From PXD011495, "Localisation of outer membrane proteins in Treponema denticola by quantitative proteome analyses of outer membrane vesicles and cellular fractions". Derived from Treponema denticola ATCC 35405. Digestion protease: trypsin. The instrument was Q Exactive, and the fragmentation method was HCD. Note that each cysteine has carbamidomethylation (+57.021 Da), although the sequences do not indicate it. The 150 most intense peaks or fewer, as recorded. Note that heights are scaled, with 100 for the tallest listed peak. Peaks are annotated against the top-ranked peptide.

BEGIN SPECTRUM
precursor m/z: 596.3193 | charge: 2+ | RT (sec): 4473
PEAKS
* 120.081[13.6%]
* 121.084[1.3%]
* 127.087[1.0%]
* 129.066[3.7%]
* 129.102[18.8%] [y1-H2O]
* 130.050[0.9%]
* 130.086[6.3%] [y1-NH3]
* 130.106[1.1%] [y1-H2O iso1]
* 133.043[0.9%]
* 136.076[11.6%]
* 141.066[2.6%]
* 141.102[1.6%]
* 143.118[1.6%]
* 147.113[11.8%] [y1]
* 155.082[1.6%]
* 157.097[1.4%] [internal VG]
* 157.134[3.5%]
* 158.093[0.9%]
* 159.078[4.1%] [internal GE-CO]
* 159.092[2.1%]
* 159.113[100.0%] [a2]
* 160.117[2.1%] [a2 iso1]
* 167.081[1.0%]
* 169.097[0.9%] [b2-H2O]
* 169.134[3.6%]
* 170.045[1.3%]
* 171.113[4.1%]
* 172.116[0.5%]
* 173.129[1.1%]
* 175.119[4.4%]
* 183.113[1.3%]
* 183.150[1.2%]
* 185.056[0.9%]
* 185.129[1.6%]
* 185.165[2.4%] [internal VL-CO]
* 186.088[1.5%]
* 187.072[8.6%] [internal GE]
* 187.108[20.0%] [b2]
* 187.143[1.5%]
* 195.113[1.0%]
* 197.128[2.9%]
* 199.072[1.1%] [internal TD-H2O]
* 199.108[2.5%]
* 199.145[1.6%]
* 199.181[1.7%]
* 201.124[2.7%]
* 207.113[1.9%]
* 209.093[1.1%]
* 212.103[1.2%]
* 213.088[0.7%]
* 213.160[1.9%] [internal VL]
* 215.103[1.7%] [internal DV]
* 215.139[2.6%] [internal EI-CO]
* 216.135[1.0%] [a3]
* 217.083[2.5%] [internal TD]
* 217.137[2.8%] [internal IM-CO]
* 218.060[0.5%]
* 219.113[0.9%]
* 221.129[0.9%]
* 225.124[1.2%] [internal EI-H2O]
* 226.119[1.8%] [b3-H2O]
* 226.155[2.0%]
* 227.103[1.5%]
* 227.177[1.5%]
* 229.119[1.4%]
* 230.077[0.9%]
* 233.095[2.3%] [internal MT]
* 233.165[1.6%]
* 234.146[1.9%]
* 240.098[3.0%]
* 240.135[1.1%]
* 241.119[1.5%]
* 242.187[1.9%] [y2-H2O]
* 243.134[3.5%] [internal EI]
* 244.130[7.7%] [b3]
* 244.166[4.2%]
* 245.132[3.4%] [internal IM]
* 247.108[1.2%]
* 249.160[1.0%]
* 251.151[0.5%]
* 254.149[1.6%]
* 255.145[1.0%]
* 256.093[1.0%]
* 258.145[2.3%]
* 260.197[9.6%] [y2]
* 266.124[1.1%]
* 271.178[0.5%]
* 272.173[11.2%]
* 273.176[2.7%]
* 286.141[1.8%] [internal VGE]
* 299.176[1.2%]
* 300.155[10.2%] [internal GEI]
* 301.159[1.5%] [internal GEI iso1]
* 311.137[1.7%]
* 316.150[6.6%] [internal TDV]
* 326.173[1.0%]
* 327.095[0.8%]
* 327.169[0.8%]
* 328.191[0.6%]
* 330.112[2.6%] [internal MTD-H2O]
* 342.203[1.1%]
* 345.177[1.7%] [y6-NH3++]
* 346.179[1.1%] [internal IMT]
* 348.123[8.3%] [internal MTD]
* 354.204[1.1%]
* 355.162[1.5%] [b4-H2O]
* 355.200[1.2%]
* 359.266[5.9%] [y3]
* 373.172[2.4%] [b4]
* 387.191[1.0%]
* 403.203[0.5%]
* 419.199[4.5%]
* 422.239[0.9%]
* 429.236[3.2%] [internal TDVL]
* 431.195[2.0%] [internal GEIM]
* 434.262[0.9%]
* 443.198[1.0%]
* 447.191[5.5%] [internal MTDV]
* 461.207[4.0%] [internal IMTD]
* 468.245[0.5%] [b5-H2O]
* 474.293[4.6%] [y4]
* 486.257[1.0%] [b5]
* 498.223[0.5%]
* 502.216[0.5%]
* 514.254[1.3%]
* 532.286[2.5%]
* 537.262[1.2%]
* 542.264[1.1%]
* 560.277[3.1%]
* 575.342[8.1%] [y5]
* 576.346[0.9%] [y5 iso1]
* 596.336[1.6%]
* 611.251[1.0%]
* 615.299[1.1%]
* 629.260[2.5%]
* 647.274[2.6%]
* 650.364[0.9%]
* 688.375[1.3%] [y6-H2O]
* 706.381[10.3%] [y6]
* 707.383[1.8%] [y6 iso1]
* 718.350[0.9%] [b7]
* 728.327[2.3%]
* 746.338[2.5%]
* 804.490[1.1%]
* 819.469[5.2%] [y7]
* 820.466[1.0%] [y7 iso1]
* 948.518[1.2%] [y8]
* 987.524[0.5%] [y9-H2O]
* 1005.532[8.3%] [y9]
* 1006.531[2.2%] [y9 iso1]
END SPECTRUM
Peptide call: SVGEIMTDVLK, probability 0.99
Chemical formula: C51H90N12O18S | Error: +2.0 ppm | Share of listed intensity explained: 65% | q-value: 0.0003